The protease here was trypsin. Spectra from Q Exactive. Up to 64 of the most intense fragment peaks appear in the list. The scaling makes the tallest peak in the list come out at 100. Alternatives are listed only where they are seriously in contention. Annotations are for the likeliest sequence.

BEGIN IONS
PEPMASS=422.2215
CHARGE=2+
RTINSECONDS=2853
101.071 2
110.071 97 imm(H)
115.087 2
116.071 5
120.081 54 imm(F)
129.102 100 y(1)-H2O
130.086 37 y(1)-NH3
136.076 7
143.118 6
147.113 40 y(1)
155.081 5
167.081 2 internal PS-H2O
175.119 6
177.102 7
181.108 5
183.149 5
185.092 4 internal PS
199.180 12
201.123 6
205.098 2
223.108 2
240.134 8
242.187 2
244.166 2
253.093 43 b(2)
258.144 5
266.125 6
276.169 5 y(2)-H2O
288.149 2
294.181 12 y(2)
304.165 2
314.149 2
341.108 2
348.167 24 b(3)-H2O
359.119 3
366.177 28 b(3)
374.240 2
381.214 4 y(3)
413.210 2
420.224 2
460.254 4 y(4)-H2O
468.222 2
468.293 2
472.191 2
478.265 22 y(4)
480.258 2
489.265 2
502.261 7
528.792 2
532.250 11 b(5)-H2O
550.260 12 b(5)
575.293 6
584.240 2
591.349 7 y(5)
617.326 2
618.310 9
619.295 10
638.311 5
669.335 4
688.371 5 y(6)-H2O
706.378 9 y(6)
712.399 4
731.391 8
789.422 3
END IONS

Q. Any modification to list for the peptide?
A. No, nothing to report.

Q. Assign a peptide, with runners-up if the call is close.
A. HDLPSFK (99%)

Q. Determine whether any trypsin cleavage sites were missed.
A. None present.

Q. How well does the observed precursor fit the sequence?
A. By calculation the m/z is 422.2216, which means an error of -0.2 ppm.